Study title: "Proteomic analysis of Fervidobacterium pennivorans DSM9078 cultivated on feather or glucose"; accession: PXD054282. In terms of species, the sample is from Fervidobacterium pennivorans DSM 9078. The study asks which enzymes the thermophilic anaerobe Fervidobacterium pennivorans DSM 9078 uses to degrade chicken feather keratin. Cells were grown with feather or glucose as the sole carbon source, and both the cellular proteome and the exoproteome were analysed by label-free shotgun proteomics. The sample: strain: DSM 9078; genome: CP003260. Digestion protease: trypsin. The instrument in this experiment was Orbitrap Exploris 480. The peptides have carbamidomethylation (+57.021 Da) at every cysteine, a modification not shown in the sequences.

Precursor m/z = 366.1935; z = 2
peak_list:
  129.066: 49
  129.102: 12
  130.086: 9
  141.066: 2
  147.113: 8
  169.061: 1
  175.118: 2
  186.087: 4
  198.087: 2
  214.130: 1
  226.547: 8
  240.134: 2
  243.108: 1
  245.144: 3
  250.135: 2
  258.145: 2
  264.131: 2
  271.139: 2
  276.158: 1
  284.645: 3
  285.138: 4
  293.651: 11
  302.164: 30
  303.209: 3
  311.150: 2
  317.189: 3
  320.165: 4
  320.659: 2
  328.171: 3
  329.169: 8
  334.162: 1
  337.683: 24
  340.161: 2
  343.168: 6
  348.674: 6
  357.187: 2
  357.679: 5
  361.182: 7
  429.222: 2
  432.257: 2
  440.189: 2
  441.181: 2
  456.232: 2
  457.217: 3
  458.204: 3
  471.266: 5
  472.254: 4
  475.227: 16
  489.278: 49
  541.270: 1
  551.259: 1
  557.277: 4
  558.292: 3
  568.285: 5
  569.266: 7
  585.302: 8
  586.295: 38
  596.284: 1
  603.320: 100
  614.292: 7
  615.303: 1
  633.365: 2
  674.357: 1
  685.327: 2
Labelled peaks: y1 = 147.113, y2 = 276.158, y3 = 432.257, y4 = 489.278, y4²⁺ = 245.144, y5 = 603.320, y5²⁺ = 302.164, y6 = 674.357, y6²⁺ = 337.683, b2 = 129.066, b3 = 243.108, b5 = 456.232, y1-H2O = 129.102, y1-NH3 = 130.086, y2-H2O = 258.145, y4-H2O = 471.266, y4-NH3 = 472.254, y5-NH3 = 586.295, y5-NH3²⁺ = 293.651, y6-NH3²⁺ = 329.169, parent-H2O²⁺ = 357.187, parent-NH3²⁺ = 357.679, internal-AN = 186.087, internal-GR = 214.130, internal-NGR = 328.171, internal-NGRE = 457.217
Putative peptide: GANGREK - 99%
PTMs: none | Molecular formula: C28H50N12O11 | Calculated monoisotopic mass: 730.3722 Da | Error: +0.3 ppm | Share of listed intensity explained: 74% | Bonds covered: 6 of 6 | From protein: 2-oxoacid:ferredoxin oxidoreductase, alpha subunit (Ferpe_0349, H9UAE7) | Residues: 201-207 | Specificity: one end was not made by the enzyme